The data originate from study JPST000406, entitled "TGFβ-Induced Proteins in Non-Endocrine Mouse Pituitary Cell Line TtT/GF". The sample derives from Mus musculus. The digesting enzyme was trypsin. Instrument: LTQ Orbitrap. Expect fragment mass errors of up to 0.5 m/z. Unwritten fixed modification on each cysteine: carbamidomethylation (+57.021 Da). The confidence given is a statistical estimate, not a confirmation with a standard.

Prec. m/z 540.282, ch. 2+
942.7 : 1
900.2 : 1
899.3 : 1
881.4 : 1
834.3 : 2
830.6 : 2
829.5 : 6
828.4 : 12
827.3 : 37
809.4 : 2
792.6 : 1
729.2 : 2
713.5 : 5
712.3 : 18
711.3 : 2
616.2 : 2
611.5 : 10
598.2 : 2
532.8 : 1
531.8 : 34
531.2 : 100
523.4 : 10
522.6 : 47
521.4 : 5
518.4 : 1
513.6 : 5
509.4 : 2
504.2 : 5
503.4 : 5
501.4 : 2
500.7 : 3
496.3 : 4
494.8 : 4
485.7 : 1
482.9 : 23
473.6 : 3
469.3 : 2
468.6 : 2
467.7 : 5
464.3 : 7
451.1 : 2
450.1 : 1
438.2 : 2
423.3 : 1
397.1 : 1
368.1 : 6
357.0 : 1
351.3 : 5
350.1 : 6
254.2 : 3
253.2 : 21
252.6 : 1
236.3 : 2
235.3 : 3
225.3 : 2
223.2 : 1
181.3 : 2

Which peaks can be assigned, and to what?
531.2 [prec-H2O++], 827.3 [y(7)], 482.9 [y(8)++], 253.2 [b(2)], 712.3 [y(6)], 828.4 [y(7) M+1], 611.5 [y(5)], 464.3 [y(4)], 350.1 [b(3)-H2O], 368.1 [b(3)], 713.5 [y(6) M+1], 809.4 [y(7)-H2O], 729.2 [b(6)], 598.2 [b(5)-H2O], 469.3 [b(4)], 181.3 [y(1)]

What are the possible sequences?
DHDTFLAVR(+6.02)
Match confidence: almost certain, 99%
Other candidates: nothing close

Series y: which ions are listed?
y1, y4, y5, y6, y7 and y8.